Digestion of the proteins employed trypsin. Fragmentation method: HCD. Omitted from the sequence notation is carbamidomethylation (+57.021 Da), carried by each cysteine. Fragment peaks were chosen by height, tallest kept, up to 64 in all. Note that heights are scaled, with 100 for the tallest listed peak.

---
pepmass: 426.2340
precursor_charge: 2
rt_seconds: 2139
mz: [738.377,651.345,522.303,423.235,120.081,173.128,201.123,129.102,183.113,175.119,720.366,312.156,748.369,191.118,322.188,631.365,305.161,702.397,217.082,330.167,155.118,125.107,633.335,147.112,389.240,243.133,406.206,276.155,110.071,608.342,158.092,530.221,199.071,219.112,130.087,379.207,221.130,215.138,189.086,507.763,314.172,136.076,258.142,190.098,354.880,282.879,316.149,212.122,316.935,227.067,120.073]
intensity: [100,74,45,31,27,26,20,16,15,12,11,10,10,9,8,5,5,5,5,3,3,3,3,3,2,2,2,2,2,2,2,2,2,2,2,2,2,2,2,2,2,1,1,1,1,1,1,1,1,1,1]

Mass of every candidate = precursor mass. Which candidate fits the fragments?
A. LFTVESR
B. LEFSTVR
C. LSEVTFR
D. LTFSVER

C, which is LSEVTFR. Looking at matched b and y ions, we get 2 for A, 3 for B, 8 for C and 3 for D.

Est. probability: 0.99
Labelled peaks:
175.119: y1
322.188: y2
423.235: y3
522.303: y4
651.345: y5
738.377: y6
201.123: b2
330.167: b3
158.092: y1-NH3
305.161: y2-NH3
406.206: y3-NH3
633.335: y5-H2O
720.366: y6-H2O
183.113: b2-H2O
312.156: b3-H2O
173.128: a2
189.086: internal-SE-CO
199.071: internal-SE-H2O
217.082: internal-SE
316.149: internal-SEV
120.081: immonium F